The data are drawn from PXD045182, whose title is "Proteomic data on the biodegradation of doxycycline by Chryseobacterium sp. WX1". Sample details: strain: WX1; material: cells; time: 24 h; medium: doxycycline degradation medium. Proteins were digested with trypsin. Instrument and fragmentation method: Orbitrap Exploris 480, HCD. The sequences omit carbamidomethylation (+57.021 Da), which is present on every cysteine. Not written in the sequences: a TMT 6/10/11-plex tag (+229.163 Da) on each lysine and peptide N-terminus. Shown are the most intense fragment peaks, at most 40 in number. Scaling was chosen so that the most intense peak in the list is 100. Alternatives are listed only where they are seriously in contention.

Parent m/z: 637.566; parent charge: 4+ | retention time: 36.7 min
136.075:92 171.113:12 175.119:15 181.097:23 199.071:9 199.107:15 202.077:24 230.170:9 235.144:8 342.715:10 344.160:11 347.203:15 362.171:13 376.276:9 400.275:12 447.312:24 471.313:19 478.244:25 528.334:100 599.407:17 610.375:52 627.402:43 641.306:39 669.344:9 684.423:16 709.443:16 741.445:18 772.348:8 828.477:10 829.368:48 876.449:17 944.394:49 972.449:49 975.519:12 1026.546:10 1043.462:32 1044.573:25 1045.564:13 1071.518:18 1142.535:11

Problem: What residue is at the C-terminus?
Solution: Residue: arginine (R).

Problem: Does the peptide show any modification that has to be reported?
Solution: Yes, deamidation on N16.

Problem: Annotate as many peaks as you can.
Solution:
| m/z | ion |
|---|---|
| 175.119 | y1 +R |
| 347.203 | y3 +TA |
| 478.244 | y4 +M |
| 641.306 | y5 +Y |
| 772.348 | y6 +M |
| 829.368 | y7 +G |
| 944.394 | y8 +N[Deamidated] |
| 1043.462 | y9 +V |
| 1142.535 | y10 +V |
| 400.275 | b2 +GI |
| 471.313 | b3 +A |
| 528.334 | b4 +G |
| 627.402 | b5 +V |
| 684.423 | b6 +G |
| 741.445 | b7 +G |
| 828.477 | b8 +S |
| 1026.546 | b10-H2O |
| 599.407 | a5 |
| 171.113 | int. PT-CO |
| 181.097 | int. PT-H2O |
| 199.107 | int. PT |
| 344.160 | int. PTY-H2O |
| 362.171 | int. PTY |
| 136.075 | immonium Y |
| 230.170 | whole tag |

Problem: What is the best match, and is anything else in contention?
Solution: GIAGVGGSSEPTYVVN[Deamidated]GMYMTAR
Reliability: secure
Other candidates: -

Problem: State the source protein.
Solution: SusC/RagA family TonB-linked outer membrane protein (EU348_04210, A0A411DJ50, Chryseobacterium indologenes), residues 103 to 125.

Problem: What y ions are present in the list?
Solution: y1, y3, y4, y5, y6, y7, y8, y9 and y10.

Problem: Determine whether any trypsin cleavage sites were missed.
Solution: Zero missed sites.